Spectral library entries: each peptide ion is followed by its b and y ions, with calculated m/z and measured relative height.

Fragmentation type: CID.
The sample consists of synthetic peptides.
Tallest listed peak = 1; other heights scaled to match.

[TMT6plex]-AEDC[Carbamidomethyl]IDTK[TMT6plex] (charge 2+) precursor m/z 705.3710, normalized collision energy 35
[301.21, 0.05] [b1+];
[376.28, 0.11] [y1+];
[430.25, 0.16] [b2+];
[477.32, 1.00] [y2+];
[545.28, 0.68] [b3+];
[592.35, 0.11] [y3+];
[818.39, 0.11] [b5+];
[865.47, 0.58] [y5+];
[933.42, 1.00] [b6+];
[980.49, 0.16] [y6+];
[1109.53, 0.05] [y7+]

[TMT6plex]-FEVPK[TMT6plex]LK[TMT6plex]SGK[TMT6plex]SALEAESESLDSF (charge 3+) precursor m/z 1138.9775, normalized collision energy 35
[506.28, 0.62] [b2+];
[605.35, 0.50] [b3+];
[765.50, 0.25] [b7++];
[871.44, 0.12] [y14++];
[984.42, 0.12] [y9+];
[1016.16, 0.87] [b10++];
[1059.66, 0.37] [b5+];
[1095.20, 0.25] [b12++];
[1122.09, 0.12] [y17++];
[1151.74, 0.37] [b13++];
[1172.74, 0.12] [b6+];
[1216.26, 1.00] [b14++];
[1251.78, 0.37] [b15++];
[1316.30, 0.62] [b16++];
[1359.81, 0.12] [b17++];
[1405.79, 1.00] [y20++];
[1424.34, 0.37] [b18++];
[1455.33, 0.50] [y21++];
[1467.85, 0.25] [b19++];
[1519.85, 0.12] [y22++]

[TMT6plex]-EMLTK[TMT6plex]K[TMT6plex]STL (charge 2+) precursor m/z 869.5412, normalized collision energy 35
[359.21, 0.26] [b1+];
[490.25, 0.32] [b2+];
[517.85, 0.05] [y5++];
[531.33, 0.04] [b5++];
[568.38, 0.10] [y6++];
[603.34, 0.29] [b3+];
[624.92, 0.13] [y7++];
[677.44, 0.34] [y4+];
[690.44, 0.89] [y8++];
[704.39, 0.18] [b4+];
[709.95, 1.00] [b6++];
[753.47, 0.56] [b7++];
[803.99, 0.86] [b8++];
[1034.70, 0.26] [y5+];
[1061.64, 0.20] [b5+];
[1135.75, 0.45] [y6+];
[1248.83, 0.25] [y7+];
[1379.87, 0.34] [y8+]

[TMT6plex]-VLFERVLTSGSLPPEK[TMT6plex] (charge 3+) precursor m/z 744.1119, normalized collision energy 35
[301.69, 0.10] [y3++];
[329.24, 0.06] [b1+];
[350.22, 0.35] [y4++];
[376.28, 0.21] [y1+];
[437.77, 0.04] [b5++];
[442.32, 0.05] [b2+];
[478.78, 0.04] [y7++];
[487.31, 0.03] [b6++];
[505.32, 0.11] [y2+];
[543.85, 0.06] [b7++];
[572.82, 0.02] [y9++];
[589.39, 0.04] [b3+];
[594.37, 0.03] [b8++];
[602.37, 0.33] [y3+];
[629.37, 0.02] [y10++];
[637.89, 0.11] [b9++];
[666.40, 0.13] [b10++];
[678.90, 0.02] [y11++];
[699.42, 1.00] [y4+];
[709.91, 0.36] [b11++];
[718.43, 0.08] [b4+];
[756.95, 0.08] [y12++];
[766.46, 0.63] [b12++];
[812.51, 0.06] [y5+];
[814.98, 0.08] [b13++];
[821.47, 0.01] [y13++];
[863.51, 0.02] [b14++];
[874.53, 0.01] [b5+];
[895.01, 0.09] [y14++];
[899.54, 0.04] [y6+];
[928.03, 0.20] [b15++];
[951.55, 0.24] [y15++];
[956.56, 0.09] [y7+];
[1043.59, 0.02] [y8+];
[1086.69, 0.02] [b7+];
[1144.64, 0.02] [y9+];
[1257.73, 0.02] [y10+];
[1331.79, 0.02] [b10+];
[1418.82, 0.05] [b11+];
[1531.90, 0.19] [b12+]

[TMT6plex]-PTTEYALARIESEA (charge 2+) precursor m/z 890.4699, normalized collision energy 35
[428.27, 0.09] [b2+];
[529.32, 0.10] [b3+];
[548.26, 0.01] [y5+];
[616.85, 0.43] [b9++];
[626.31, 0.03] [y11++];
[658.36, 0.47] [b4+];
[673.39, 0.13] [b10++];
[704.36, 0.13] [y6+];
[737.91, 1.00] [b11++];
[775.39, 0.19] [y7+];
[781.42, 0.18] [b12++];
[821.42, 0.43] [b5+];
[845.95, 0.81] [b13++];
[892.46, 0.19] [b6+];
[959.52, 0.21] [y9+];
[1005.55, 0.32] [b7+];
[1076.58, 0.22] [b8+];
[1122.58, 0.55] [y10+];
[1232.68, 0.03] [b9+];
[1251.62, 0.16] [y11+];
[1345.77, 0.02] [b10+];
[1352.67, 0.17] [y12+];
[1453.72, 0.09] [y13+];
[1474.81, 0.02] [b11+];
[1561.84, 0.01] [b12+]

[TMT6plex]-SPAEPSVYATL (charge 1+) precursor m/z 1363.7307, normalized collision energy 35
[467.25, 0.01] [y4+];
[485.29, 0.11] [b3+];
[614.33, 1.00] [b4+];
[711.39, 0.06] [b5+];
[750.40, 0.17] [y7+];
[798.42, 0.26] [b6+];
[879.45, 0.19] [y8+];
[897.49, 0.70] [b7+];
[1047.54, 0.49] [y10+];
[1060.55, 0.86] [b8+];
[1131.59, 0.89] [b9+];
[1232.64, 0.65] [b10+]

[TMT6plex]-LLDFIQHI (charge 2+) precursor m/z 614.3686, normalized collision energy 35
[269.16, 0.26] [y2+];
[343.25, 0.03] [b1+];
[397.22, 0.03] [y3+];
[456.34, 0.03] [b2+];
[510.30, 0.02] [y4+];
[548.82, 1.00] [b7++];
[571.37, 0.34] [b3+];
[657.37, 0.17] [y5+];
[718.43, 0.18] [b4+];
[772.40, 0.01] [y6+];
[831.52, 0.29] [b5+];
[885.48, 0.02] [y7+];
[959.58, 0.94] [b6+]

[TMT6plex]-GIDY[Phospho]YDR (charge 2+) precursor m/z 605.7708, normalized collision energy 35
[175.12, 0.09] [y1+];
[287.19, 0.05] [b1+];
[290.15, 0.02] [y2+];
[400.28, 0.07] [b2+];
[453.21, 0.03] [y3+];
[515.30, 0.95] [b3+];
[696.24, 0.76] [y4+];
[758.33, 0.17] [b4+];
[811.27, 0.10] [y5+];
[921.40, 0.16] [b5+];
[924.35, 0.04] [y6+];
[1036.42, 1.00] [b6+]

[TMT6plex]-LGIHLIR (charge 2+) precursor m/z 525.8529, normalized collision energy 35
[175.12, 0.33] [y1+];
[288.20, 0.04] [y2+];
[325.71, 1.00] [b4++];
[343.25, 0.20] [b1+];
[354.73, 0.02] [y6++];
[382.26, 0.83] [b5++];
[400.28, 0.16] [b2+];
[401.29, 0.10] [y3+];
[438.80, 0.19] [b6++];
[513.36, 0.37] [b3+];
[538.35, 0.13] [y4+];
[650.42, 0.50] [b4+];
[651.43, 0.24] [y5+];
[708.45, 0.64] [y6+];
[763.50, 0.63] [b5+];
[876.59, 0.71] [b6+]

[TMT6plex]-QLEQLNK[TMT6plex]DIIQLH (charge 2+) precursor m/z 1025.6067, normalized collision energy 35
[358.23, 0.02] [b1+];
[471.31, 0.03] [b2+];
[510.30, 0.03] [y4+];
[600.36, 0.03] [b3+];
[623.39, 0.06] [y5+];
[714.42, 0.16] [b8++];
[728.41, 0.04] [b4+];
[738.41, 0.01] [y6+];
[770.96, 0.15] [b9++];
[827.50, 0.21] [b10++];
[841.50, 0.04] [b5+];
[847.00, 0.02] [y12++];
[891.53, 0.80] [b11++];
[948.07, 1.00] [b12++];
[955.54, 0.02] [b6+];
[1095.67, 0.02] [y7+];
[1209.72, 0.03] [y8+];
[1312.80, 0.03] [b7+];
[1322.80, 0.01] [y9+];
[1427.83, 0.18] [b8+];
[1450.86, 0.03] [y10+];
[1540.91, 0.05] [b9+];
[1579.90, 0.02] [y11+];
[1653.99, 0.08] [b10+];
[1692.98, 0.02] [y12+];
[1782.05, 0.03] [b11+];
[1895.14, 0.04] [b12+]